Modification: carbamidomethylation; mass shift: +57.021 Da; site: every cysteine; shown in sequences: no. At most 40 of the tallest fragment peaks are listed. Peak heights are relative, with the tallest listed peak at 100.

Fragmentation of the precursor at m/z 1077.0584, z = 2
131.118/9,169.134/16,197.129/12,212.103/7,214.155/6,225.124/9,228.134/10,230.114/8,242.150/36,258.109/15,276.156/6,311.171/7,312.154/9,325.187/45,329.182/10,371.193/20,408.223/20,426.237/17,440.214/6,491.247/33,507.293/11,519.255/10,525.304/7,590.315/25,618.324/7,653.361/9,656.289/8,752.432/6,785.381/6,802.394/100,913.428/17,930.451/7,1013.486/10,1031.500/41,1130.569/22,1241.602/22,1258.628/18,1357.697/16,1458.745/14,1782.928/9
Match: IQEPVQTVQVTQPDVSQEK [99%]
Monoisotopic mass: 2152.1012 Da | Error: +0.5 ppm | Intensity explained: 90% | Bonds covered: 12 of 18 | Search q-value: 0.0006 | Precursor neutral mass: 2152.102 Da
Fragment annotation: {"802.394": "y7", "325.187": "internal-PVQ", "1031.500": "y9", "242.150": "b2", "491.247": "y4", "590.315": "y5", "1241.602": "y11-NH3", "1130.569": "y10", "371.193": "b3", "1258.628": "y11", "426.237": "internal-PVQT", "913.428": "y8-NH3", "1357.697": "y12", "169.134": "internal-PV-CO", "258.109": "internal-QE", "1458.745": "y13", "197.129": "internal-PV", "329.182": "internal-VQT", "228.134": "internal-VQ", "1013.486": "y9-H2O", "225.124": "b2-NH3", "1782.928": "y16", "653.361": "internal-PVQTVQ", "312.154": "internal-PDV", "656.289": "internal-PDVSQE", "230.114": "internal-QT", "311.171": "internal-VQT-H2O", "212.103": "internal-QT-H2O", "525.304": "internal-PVQTV", "930.451": "y8", "440.214": "internal-QPDV", "214.155": "a2", "276.156": "y2"}

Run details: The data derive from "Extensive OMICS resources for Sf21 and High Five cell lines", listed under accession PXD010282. Species in the dataset: Spodoptera frugiperda and Trichoplusia ni. The sample: strain: Sf21; material: cells; extract: tryptic peptides, high pH reversed-phase prefractionated; method: MaxQuant Andromeda peak list, HCD FTMS. Digest: trypsin. The peak lists were processed by MaxQuant, which moves fragments of known charge to their 1+ m/z.